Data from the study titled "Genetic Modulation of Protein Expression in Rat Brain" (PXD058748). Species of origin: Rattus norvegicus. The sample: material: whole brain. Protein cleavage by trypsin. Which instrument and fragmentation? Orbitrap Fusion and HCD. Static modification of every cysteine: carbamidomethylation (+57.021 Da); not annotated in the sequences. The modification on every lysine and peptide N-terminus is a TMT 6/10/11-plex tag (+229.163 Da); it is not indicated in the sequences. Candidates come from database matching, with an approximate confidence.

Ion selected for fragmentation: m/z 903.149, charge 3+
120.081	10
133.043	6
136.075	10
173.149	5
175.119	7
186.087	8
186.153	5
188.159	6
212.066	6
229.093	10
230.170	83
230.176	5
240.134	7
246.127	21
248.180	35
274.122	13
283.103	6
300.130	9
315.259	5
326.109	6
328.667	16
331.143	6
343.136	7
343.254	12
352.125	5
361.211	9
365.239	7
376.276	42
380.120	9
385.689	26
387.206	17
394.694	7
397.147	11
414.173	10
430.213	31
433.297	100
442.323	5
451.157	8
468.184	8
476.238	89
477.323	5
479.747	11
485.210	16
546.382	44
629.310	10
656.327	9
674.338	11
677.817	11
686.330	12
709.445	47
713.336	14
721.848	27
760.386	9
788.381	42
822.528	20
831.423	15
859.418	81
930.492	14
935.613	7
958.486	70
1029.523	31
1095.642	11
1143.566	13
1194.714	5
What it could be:
* MDPTNAVANNNAAVCLLYLGK, 99%
Formula: C112[13C]8H197N29[15N]2O35S2; Share of listed intensity explained: 71%; Bond coverage: 16 of 20; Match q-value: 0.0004; Source protein: Trafficking protein particle complex subunit 12 (Trappc12, D3ZE49); Location: 712-732; Protein's organism: Rattus norvegicus; Order not shown by the fragments: P3-T4, N10-A13
Ions assigned: 133.043 is immonium C(cam); 136.075 is immonium Y; 186.087 is internal NA; 229.093 is internal NN; 230.170 is whole tag; 246.127 is internal CL-CO; 274.122 is internal CL; 300.130 is internal ANN; 331.143 is internal AVC; 343.136 is internal NNN; 361.211 is b1; 376.276 is y1; 387.206 is internal CLL; 414.173 is internal ANNN; 433.297 is y2; 476.238 is b2; 546.382 is y3; 656.327 is b4-H2O; 674.338 is b4; 709.445 is y4; 760.386 is a5; 788.381 is b5; 822.528 is y5; 831.423 is a6; 859.418 is b6; 930.492 is a7; 935.613 is y6; 958.486 is b7; 1029.523 is b8; 1095.642 is y7; 1143.566 is b9; 1194.714 is y8